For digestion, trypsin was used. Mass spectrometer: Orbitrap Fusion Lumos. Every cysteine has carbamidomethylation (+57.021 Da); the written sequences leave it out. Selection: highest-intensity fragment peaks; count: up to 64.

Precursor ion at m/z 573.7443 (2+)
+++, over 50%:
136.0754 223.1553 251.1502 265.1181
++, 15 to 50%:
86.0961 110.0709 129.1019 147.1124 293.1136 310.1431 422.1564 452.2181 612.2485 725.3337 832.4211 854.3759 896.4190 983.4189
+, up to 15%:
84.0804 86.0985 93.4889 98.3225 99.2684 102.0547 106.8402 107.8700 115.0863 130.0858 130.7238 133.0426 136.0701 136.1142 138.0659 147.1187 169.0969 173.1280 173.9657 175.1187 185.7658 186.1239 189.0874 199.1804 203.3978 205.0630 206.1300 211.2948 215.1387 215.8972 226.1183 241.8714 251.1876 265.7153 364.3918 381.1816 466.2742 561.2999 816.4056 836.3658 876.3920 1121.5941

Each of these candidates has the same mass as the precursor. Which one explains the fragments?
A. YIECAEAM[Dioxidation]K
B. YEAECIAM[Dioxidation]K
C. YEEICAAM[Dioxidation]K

Choice C, YEEICAAM[Dioxidation]K. b and y ions that find a matching peak: 4 for A, 6 for B and 10 for C.

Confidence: good
Peak annotations: 84.08 -> immonium K-NH3 | 86.10 -> immonium L/I | 102.05 -> immonium E | 129.10 -> y1-H2O+ | 130.09 -> y1-NH3+ | 133.04 -> immonium C(cam) | 136.08 -> immonium Y | 147.11 -> y1+ | 265.12 -> a2+ | 293.11 -> b2+ | 310.14 -> y2+ | 381.18 -> y3+ | 422.16 -> b3+ | 452.22 -> y4+ | 612.25 -> y5+ | 725.33 -> y6+ | 836.37 -> y7-H2O+ | 854.38 -> y7+ | 983.42 -> y8+